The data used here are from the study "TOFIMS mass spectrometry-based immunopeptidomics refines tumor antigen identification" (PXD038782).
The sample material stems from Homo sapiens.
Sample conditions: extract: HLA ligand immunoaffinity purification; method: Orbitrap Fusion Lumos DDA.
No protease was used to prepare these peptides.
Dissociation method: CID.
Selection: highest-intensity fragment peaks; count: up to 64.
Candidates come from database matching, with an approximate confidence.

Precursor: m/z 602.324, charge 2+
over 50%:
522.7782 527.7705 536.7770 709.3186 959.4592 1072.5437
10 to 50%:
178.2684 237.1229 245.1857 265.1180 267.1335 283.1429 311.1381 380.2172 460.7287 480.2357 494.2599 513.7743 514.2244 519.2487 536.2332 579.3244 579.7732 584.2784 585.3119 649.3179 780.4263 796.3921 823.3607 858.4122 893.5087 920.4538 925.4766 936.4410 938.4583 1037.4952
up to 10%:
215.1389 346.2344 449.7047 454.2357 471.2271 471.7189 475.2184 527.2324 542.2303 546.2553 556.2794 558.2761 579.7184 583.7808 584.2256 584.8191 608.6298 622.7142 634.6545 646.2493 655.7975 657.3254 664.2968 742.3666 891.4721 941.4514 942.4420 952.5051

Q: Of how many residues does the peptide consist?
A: The peptide is 9 residues long.

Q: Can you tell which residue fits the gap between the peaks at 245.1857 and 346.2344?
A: The residue matching the gap of 101.0487 is threonine (T), residue mass 101.0477.

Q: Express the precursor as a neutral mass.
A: Applying (m/z − 1.00728) × 2 yields 1202.633 Da.

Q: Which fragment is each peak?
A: 245.1857: y2; 346.2344: y3; 780.4263: y6; 893.5087: y7; 311.1381: b2; 858.4122: b6; 959.4592: b7; 480.2357: b7^2; 1072.5437: b8; 536.7770: b8^2; 941.4514: b7-H2O; 942.4420: b7-NH3; 471.2271: b7-H2O^2; 471.7189: b7-NH3^2; 527.7705: b8-H2O^2; 283.1429: a2

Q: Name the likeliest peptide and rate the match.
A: {"FYIRDYTLL": 0.99}

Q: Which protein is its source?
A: Transmembrane protein 176A (TMEM176A, Q96HP8), residues 75 to 83.

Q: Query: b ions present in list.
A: b2, b6, b7 and b8.